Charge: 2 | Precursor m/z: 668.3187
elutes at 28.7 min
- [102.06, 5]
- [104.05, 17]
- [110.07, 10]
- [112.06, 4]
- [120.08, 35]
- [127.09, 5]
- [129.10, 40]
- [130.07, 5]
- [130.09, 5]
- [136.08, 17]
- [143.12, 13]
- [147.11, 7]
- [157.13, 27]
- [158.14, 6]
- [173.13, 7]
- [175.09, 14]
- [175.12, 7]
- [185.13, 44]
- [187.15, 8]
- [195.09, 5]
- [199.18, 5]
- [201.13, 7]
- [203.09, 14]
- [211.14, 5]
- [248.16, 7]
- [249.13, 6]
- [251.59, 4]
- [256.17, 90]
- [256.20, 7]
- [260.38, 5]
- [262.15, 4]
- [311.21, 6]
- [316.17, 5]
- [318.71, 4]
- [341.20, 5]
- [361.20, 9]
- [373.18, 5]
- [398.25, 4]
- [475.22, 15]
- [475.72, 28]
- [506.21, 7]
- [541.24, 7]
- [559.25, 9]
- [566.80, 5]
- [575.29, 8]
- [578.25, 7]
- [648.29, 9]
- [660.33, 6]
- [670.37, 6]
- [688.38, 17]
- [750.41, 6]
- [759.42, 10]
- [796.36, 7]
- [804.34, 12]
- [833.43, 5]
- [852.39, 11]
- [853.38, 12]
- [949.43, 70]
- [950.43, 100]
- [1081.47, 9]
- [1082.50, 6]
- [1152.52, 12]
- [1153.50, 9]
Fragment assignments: 102.06: E immonium, 104.05: M immonium, 120.08: F immonium, 129.10: y1-H2O, 130.09: y1-NH3, 147.11: y1, 157.13: a2, 185.13: b2, 256.17: b3, 475.22: y9 2+, 506.21: y4, 648.29: y6, 852.39: y8, 949.43: y9
Interpretation: ALAMPGFAADEDK (confidence 99%)
Formula: C58H90N14O20S
Precursor error: +3.9 ppm
Share of listed intensity explained: 44%
Bond coverage: 7 of 12
Protein: Hydroxylamine reductase (hcp, A0A4P6I3Q1)
Position in protein: 345-357
Observed mass: 1334.623 Da

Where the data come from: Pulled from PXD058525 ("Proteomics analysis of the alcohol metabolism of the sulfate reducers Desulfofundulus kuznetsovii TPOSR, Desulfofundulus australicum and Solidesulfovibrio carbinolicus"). Recorded for this sample: material: cells; genotype: wild type; treatment: electron donor: methanol; dose: 20 mM; medium: sulfate basal medium with cobalt and vitamin B12; time: mid-exponential phase. Proteins were cut into peptides with trypsin. Instrument: Orbitrap Exploris 480, HCD.